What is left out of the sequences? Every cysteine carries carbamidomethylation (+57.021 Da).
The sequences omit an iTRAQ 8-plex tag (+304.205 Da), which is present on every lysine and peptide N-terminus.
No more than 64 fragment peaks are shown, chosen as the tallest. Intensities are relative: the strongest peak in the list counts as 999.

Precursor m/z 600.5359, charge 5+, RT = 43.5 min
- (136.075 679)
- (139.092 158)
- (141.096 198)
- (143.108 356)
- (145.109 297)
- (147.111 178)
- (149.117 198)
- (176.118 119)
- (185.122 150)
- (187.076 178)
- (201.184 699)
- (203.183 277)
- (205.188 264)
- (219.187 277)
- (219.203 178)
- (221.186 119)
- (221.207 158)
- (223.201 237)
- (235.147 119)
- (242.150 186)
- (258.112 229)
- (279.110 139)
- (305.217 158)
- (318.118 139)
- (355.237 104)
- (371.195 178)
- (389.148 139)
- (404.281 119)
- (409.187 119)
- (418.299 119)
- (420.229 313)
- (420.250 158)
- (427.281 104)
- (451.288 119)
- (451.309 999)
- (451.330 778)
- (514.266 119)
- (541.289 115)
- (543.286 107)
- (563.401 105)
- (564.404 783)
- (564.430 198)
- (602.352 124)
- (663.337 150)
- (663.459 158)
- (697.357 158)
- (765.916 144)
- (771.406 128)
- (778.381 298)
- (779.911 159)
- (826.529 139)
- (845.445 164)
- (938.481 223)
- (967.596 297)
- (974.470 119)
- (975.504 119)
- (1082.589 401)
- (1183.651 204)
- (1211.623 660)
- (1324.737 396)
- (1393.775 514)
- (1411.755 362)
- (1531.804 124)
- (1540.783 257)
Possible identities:
#1 DKDDELSFMEGAIIYVIK (confidence 99%)
Mods: only the fixed ones
Chemical formula: C115[13C]21H220N29[15N]3O40S
Mass error: -2.3 ppm
Share of listed intensity explained: 31%
Cleavages seen: 10 of 17
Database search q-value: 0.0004
Observed mass: 2997.643 Da
Residues the ladder does not order: D1-D4, E10-G11, A12-I14, I17-K18
Interpreted peaks: 564.404 [y(2)] | 663.459 [y(3)] | 826.529 [y(4)] | 1082.589 [b(4)] | 1211.623 [b(5)] | 1324.737 [b(6)] | 1411.755 [b(7)] | 779.911 [b(8)++] | 845.445 [b(9)++] | 938.481 [b(11)++] | 1540.783 [b(8)-H2O] | 771.406 [b(8)-NH3++] | 242.150 [internal-GAI] | 389.148 [internal-MEGA] | 136.075 [immonium Y]

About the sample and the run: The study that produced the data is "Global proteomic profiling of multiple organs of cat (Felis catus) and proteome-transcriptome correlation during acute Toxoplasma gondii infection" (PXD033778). The sample was taken from Felis catus. Conditions of this sample: time: 7 days post-infection. The protease here was trypsin. For these measurements the instrument was TripleTOF 5600.